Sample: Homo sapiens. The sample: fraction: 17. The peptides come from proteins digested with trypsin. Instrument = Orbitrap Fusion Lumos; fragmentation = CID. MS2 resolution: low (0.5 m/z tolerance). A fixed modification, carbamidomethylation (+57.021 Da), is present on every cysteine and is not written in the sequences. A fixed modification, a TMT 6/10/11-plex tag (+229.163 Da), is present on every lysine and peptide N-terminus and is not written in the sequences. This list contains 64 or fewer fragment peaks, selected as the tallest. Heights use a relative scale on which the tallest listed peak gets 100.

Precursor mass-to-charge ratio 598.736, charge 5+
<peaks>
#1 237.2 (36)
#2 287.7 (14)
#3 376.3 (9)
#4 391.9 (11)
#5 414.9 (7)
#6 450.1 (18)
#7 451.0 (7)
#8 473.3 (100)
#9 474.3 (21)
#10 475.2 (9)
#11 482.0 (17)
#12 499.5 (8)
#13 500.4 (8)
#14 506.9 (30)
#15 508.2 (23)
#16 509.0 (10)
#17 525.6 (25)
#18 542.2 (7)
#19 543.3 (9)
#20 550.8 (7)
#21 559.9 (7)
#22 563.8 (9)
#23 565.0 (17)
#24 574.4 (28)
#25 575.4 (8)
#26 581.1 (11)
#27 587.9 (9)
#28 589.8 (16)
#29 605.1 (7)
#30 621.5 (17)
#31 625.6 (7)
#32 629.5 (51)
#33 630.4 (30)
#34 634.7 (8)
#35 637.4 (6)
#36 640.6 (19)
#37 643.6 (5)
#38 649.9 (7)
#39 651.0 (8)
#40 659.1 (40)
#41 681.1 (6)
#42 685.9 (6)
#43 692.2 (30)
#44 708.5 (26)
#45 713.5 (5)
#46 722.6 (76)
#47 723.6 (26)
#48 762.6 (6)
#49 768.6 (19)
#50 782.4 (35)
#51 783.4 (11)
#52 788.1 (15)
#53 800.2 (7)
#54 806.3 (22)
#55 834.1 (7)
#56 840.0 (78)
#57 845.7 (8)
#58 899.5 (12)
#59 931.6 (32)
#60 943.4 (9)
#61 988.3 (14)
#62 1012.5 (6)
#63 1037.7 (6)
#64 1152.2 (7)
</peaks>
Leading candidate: KLIDSLEWMDDGLVNDITPK
Probability: 99%
Also possible: none in contention
Mods: only the fixed ones
Bonds covered: 9 of 19
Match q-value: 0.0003
Organism: Homo sapiens
Precursor neutral mass: 2988.644 Da
Residues whose order the peaks leave open: K1-E7, D11-V14, N15-D16
Identified fragments:
237.2  y2++
287.7  y3++
376.3  y1
473.3  y2
474.3  y2 isotope
508.2  b5++ or y7++
565.0  b6++ or y8++
574.4  y3
575.4  y3 isotope
629.5  b7++
651.0  y10++
708.5  y11++
722.6  b8++
788.1  b9++
845.7  b10++
899.5  y6-NH3
931.6  y14++ or b12++
988.3  y15++ or b13++
1037.7  b14++
1152.2  b16++